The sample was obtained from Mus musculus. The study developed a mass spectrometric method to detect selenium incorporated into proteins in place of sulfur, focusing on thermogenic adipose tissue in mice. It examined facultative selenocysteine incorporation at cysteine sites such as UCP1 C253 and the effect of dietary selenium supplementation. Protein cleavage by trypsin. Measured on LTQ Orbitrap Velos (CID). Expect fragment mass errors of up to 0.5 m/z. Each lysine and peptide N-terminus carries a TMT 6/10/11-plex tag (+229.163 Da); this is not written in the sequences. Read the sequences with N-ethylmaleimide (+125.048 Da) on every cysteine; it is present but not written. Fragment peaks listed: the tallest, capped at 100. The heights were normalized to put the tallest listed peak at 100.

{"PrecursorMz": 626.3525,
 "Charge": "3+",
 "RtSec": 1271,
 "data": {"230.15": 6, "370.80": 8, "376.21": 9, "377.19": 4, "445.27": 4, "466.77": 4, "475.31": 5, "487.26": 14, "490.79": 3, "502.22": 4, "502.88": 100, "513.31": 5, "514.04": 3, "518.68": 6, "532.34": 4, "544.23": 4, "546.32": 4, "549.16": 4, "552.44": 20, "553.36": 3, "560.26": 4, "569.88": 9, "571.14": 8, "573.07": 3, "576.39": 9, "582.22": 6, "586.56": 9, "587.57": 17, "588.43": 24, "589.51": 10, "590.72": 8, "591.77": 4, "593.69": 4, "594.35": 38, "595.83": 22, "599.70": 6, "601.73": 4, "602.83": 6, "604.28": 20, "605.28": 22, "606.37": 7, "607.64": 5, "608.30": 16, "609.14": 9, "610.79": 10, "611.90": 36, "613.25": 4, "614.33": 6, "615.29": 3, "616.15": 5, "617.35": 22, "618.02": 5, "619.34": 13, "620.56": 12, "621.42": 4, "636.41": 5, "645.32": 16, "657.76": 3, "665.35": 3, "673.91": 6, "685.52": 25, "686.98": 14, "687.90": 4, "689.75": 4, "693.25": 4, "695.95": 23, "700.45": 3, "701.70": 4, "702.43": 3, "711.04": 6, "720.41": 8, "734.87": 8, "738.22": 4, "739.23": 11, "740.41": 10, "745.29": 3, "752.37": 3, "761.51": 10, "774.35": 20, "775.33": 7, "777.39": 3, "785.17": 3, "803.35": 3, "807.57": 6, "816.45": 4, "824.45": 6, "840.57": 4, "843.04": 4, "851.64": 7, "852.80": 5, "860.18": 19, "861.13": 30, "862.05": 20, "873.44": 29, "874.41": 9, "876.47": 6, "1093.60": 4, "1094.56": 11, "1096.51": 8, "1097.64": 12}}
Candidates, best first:
  KMGNDVSVTPGSAR 99%
Molecular formula: C73[13C]8H139N21[15N]2O25S
Matched intensity: 30%
Cleavages seen: 5 of 13
Precursor neutral mass: 1876.036 Da
Peak annotations: 487.26 (y5) | 588.43 (y6) | 774.35 (y8) | 873.44 (y9) | 502.88 (b5^2+) | 595.83 (b7^2+) | 645.32 (b8^2+) | 695.95 (b9^2+) | 700.45 (b2-18) | 686.98 (b9-18^2+) | 587.57 (b1 or b7-17^2+) | 589.51 (y6 13C) | 874.41 (y9 13C)